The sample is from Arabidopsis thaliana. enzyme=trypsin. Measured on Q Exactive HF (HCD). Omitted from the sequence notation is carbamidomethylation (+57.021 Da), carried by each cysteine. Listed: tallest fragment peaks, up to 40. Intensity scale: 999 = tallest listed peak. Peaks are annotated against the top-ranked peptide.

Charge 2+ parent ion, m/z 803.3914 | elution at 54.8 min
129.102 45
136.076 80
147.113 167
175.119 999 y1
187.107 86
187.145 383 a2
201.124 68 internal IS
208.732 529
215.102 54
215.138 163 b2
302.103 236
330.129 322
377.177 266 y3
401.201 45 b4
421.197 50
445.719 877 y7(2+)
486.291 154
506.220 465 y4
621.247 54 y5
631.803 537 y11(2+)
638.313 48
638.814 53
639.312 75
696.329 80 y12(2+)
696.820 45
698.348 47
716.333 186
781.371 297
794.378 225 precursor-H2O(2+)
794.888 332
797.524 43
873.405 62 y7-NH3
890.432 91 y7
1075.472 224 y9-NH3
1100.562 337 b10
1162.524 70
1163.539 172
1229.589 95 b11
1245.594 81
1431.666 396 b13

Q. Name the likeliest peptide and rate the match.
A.
1. TLEGISDIRDESDR	secure

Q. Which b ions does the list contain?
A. b2, b4, b10, b11 and b13.